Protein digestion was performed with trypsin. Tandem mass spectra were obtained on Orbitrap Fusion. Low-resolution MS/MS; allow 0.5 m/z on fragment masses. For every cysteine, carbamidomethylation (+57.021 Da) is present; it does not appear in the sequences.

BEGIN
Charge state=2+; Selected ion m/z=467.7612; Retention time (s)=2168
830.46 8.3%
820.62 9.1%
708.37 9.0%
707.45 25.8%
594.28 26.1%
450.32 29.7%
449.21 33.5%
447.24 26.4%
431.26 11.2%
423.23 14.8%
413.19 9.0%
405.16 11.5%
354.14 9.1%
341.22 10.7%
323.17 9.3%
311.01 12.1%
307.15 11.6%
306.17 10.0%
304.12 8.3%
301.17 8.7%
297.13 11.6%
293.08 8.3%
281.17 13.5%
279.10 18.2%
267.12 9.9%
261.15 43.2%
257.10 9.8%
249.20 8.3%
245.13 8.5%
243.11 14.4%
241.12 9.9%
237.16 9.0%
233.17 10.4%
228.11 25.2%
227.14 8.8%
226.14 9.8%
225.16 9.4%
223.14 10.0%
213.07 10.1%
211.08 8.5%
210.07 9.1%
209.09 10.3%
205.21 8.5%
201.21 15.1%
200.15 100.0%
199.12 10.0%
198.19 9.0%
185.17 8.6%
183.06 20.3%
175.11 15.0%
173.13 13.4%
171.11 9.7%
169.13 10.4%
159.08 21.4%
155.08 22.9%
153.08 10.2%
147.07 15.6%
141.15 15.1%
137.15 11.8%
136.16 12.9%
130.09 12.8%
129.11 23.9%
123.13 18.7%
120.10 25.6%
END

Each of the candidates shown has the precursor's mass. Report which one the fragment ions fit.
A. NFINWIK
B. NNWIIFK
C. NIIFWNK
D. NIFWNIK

Best fit: C
b and y ions that find a matching peak: 2 for A, 4 for B, 9 for C and 5 for D.

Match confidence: near certain
Fragment annotation: 120.10 F immonium, 129.11 y1-H2O, 147.07 y1, 159.08 W immonium, 200.15 a2, 228.11 b2, 243.11 y2-H2O, 261.15 y2, 323.17 b3-H2O, 341.22 b3, 354.14 y5^2, 447.24 y3, 594.28 y4, 707.45 y5, 708.37 y5 isotope